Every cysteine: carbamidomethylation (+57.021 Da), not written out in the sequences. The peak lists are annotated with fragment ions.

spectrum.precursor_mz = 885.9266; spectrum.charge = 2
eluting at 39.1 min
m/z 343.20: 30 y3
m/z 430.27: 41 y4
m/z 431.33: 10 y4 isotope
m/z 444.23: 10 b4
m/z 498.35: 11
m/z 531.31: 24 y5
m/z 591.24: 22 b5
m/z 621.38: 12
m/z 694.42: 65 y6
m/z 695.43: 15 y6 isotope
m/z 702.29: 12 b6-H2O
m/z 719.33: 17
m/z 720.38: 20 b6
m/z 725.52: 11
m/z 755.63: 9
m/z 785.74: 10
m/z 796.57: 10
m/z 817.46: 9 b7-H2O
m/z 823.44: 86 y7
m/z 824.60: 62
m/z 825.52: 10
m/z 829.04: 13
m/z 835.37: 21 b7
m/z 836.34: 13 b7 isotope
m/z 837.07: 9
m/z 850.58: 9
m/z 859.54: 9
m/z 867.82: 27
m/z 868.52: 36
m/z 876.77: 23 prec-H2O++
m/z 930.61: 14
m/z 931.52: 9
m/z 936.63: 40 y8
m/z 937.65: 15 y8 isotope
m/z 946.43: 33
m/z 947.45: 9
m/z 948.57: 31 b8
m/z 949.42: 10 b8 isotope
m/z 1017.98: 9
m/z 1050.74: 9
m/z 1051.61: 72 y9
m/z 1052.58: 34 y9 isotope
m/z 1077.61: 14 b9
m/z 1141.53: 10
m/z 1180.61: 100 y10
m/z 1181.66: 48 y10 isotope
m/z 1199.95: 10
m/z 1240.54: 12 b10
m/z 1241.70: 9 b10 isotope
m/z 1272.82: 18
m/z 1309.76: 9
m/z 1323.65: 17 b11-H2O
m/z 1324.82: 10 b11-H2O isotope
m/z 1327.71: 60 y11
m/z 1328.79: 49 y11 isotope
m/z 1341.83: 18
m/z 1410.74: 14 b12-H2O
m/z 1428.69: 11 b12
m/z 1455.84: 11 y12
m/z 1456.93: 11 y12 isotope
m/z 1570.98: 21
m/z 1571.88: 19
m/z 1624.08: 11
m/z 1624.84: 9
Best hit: VTDQFEDIEYTSPVK, firm
Mods: none
Molecular formula: C79H119N17O29
Calculated monoisotopic mass: 1769.8360 Da
Intensity explained: 68%
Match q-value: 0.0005
Source protein: Putative cysteine protease YraA (yraA, O06006)
Residues: 9-23
Organism: Bacillus subtilis
Measured neutral mass: 1769.839 Da
Peptide ends: one end was not made by the enzyme

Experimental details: Organism: Bacillus subtilis subsp. subtilis str. 168. Sample details: strain: 168 trp+; material: cells (intracellular proteins); extract: Lys-C digest; method: LTQ Orbitrap Elite, CID. Note that fragmentation was by CID. Fragment tolerance: 0.5 m/z.